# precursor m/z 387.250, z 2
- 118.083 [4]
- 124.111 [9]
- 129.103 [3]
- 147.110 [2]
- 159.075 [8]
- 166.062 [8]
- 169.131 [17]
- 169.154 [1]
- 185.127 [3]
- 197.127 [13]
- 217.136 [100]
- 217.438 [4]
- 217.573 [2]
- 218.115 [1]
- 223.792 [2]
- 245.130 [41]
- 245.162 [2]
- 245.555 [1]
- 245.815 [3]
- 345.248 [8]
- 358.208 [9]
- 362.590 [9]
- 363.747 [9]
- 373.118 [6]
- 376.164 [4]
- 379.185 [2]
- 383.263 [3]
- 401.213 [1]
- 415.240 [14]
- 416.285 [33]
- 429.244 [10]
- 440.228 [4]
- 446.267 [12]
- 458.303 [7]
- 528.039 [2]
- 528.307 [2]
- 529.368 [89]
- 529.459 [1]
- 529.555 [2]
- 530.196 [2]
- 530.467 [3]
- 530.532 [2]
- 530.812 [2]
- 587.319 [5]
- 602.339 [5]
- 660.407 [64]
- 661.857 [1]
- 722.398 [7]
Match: LMLAVVK, probability 0.99
Calculated mass: 772.4881 Da | Protein match: Annexin A6 (ANXA6, P08133) | Location: 241-247 | Species: Homo sapiens | Order not fixed by the main ion series: none
Marked peaks:
129.103  y1-H2O
147.110  y1
185.127  internal LA
217.136  a2
245.130  b2
345.248  y3
358.208  b3
383.263  internal LAVV
416.285  y4
429.244  b4
529.368  y5
660.407  y6

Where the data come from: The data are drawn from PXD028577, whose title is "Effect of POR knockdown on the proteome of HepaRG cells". This sample is of Homo sapiens origin. Recorded for this sample: strain: HepaRG; material: differentiated HepaRG cells. Digest: trypsin. Measured on 6550 iFunnel Q-TOF LC/MS.